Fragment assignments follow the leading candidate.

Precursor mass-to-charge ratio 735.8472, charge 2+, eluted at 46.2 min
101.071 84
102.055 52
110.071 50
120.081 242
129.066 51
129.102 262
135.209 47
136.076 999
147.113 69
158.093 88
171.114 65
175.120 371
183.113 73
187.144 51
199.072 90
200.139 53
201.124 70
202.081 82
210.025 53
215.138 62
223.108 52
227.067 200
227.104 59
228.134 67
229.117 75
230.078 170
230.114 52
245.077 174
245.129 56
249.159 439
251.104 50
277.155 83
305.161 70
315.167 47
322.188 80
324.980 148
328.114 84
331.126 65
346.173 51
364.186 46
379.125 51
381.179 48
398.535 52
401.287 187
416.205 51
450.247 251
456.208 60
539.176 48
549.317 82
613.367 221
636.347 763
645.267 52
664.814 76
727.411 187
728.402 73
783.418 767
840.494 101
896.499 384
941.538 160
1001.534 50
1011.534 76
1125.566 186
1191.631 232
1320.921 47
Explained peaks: y1 = 175.120, y2 = 322.188, y3 = 450.247, y4 = 549.317, y5 = 636.347, y6 = 783.418, y7 = 896.499, y8 = 1011.534, y9 = 1125.566, b2 = 245.077, y1-17 = 158.093, y2-17 = 305.161, b2-18 = 227.067, b3-18 = 328.114, a1 = 102.055, internal-VQ-28 = 200.139, internal-N(deam)L-28 = 201.124, internal-NN(deam)-28 = 202.081, internal-VQ = 228.134, internal-N(deam)L = 229.117, internal-NN(deam) = 230.078, internal-SVQ = 315.167, internal-DTN = 331.126, Q immonium = 101.071, F immonium = 120.081
Best candidate: EDTNN(deam)LFSVQFR [95%] / EDTN(deam)NLFSVQFR [5%]
PTMs: deamidation on N5
Molecular formula: C64H95N17O23
Monoisotopic mass: 1469.6787 Da
Intensity explained: 50%
Bonds covered: 10 of 11
From protein: Presequence protease, mitochondrial (PITRM1, Q5JRX3)
Protein positions: 82-93

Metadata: The biological source of the sample is Homo sapiens. Experimental condition: material: ejaculated spermatozoa. Protein digestion was performed with trypsin. Fragment ions were generated by HCD.